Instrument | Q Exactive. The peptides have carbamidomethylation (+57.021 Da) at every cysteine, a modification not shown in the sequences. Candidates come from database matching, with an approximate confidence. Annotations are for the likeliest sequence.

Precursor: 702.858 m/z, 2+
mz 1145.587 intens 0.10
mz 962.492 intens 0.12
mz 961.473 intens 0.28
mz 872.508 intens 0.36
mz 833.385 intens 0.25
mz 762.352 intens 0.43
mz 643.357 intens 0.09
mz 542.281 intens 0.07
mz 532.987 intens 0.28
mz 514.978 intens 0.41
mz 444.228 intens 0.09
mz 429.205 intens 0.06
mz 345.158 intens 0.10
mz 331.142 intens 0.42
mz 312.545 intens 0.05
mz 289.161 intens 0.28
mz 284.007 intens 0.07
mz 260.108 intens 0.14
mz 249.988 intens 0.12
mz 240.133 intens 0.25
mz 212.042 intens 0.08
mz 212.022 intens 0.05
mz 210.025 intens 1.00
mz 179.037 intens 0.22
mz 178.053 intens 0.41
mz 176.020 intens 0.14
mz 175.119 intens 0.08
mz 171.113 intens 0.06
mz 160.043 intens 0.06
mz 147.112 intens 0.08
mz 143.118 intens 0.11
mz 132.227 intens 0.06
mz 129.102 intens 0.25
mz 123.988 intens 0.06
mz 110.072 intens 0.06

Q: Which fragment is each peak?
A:
175.119	y1
289.161	y2
762.352	y7
833.385	y8
961.473	y9
1145.587	y11
260.108	b2
331.142	b3
444.228	b4
643.357	b6
345.158	CAI internal
962.492	y9 M+1

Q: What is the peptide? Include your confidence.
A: VCAIKAPGFGDNR, probability 99%